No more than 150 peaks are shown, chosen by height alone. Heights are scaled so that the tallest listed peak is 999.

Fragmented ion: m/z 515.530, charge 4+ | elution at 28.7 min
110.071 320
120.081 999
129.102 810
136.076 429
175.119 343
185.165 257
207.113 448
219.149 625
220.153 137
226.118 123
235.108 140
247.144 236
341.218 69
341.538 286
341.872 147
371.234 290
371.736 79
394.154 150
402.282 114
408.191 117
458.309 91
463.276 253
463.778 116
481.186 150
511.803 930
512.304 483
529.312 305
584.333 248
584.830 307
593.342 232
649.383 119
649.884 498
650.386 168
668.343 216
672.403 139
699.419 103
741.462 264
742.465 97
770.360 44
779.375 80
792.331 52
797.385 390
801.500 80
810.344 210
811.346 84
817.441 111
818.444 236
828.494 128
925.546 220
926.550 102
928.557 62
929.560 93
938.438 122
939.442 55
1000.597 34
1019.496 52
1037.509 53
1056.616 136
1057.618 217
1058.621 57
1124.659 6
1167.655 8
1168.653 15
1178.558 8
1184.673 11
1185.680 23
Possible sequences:
1. C(pyrocam)LHSLTDKVPPSPELVKR, 0.70
2. another sequence or form, 0.30
Observed mass: 2058.091 Da
Peaks accounted for: 175.119 = y1; 402.282 = y3; 741.462 = y6; 371.234 = y6^2; 828.494 = y7; 925.546 = y8; 463.276 = y8^2; 511.803 = y9^2; 341.538 = y9^3; 394.154 = b3; 481.186 = b4; 810.344 = b7; 938.438 = b8; 1037.509 = b9; 792.331 = b7-H2O; 1019.496 = b9-H2O; 110.071 = imm(H); 341.872 = y9^3 iso1; 371.736 = y6^2 iso1; 463.778 = y8^2 iso1; 512.304 = y9^2 iso1; 742.465 = y6 iso1; 811.346 = b7 iso1; 926.550 = y8 iso1; 939.442 = b8 iso1

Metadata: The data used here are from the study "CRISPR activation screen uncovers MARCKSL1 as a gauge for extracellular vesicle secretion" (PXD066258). The material is from Homo sapiens. The proteins were cleaved with trypsin. These are HCD spectra.